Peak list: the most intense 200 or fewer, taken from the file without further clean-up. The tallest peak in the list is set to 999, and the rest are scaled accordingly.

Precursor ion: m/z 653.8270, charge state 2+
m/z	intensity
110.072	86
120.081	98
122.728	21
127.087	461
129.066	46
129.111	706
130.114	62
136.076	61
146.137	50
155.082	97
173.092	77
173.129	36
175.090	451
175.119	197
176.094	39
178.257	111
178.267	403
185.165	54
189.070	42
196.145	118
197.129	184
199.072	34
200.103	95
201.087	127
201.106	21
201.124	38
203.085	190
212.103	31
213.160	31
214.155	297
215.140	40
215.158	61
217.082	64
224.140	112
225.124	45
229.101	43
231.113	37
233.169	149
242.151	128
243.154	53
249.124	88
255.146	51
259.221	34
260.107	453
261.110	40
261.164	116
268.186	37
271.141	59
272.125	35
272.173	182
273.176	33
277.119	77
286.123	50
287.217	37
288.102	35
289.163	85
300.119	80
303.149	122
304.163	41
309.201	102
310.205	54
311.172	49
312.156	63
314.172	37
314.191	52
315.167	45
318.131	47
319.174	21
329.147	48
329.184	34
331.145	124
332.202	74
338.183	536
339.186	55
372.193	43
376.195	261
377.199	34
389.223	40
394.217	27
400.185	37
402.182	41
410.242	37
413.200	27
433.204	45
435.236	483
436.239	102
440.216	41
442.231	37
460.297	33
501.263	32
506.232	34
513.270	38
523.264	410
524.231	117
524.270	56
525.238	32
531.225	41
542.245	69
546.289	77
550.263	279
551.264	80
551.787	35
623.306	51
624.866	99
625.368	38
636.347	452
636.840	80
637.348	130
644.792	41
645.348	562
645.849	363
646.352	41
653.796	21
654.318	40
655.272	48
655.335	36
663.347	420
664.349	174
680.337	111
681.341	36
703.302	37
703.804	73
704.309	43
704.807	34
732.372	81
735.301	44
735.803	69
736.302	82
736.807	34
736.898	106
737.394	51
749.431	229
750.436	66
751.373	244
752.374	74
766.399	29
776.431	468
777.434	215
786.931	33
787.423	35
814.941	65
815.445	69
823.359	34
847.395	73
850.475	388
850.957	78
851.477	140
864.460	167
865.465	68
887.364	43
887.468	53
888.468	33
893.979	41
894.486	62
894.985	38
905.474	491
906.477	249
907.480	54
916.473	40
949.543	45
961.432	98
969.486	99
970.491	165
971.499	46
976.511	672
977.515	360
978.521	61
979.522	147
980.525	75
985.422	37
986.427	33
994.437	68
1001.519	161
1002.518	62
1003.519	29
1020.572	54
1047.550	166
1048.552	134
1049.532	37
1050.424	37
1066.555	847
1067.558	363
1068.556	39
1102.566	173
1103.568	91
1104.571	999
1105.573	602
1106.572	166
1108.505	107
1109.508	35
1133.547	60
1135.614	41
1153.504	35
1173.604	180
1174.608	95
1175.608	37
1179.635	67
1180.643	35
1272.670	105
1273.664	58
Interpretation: AMGAAELLDYPR
Estimated probability: 99%
Other contenders: n/a
Modified residues: none
Chemical formula: C57H91N15O18S
Calculated mass: 1305.6387 Da
Mass error: +0.6 ppm
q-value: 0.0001
Protein: phosphoenolpyruvate--protein phosphotransferase (ptsP, Q2K3T0)
Residues: 340-351
Taxon: Rhizobium etli
Precursor neutral mass: 1305.639 Da
Residues whose order the peaks leave open: A1-M2
Peak labels: 1104.571 is y10; 976.511 is y8; 1105.573 is y10 iso1; 905.474 is y7; 435.236 is y3; 776.431 is y6; 260.107 is b3; 175.090 is a2; 663.347 is y5; 977.515 is y8 iso1; 550.263 is y4; 906.477 is y7 iso1; 777.434 is y6 iso1; 175.119 is y1; 203.085 is b2; 272.173 is y2; 664.349 is y5 iso1; 1047.550 is y9; 1106.572 is y10 iso2; 1048.552 is y9 iso1; 331.145 is b4; 303.149 is a4; 436.239 is y3 iso1; 200.103 is int(GAA); 551.264 is y4 iso1; 136.076 is immonium Y; 978.521 is y8 iso2; 907.480 is y7 iso2; 887.468 is y7-18; 255.146 is y2-17; 329.147 is int(GAAE); 531.225 is b6; 402.182 is b5; 261.110 is b3 iso1; 176.094 is a2 iso1; 314.172 is int(AEL); 272.125 is int(AAE); 888.468 is y7-18 iso1; 273.176 is y2 iso1; 201.106 is int(GAA) iso1

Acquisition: Organism of origin: Rhizobium etli CFN 42. Experimental condition: strain: CFN42; material: free-living cells; setting: free-living culture; time: 6 h growth; medium: minimal medium with ammonium chloride and succinate. Digestion protease: trypsin. Recorded with HCD fragmentation (instrument: LTQ).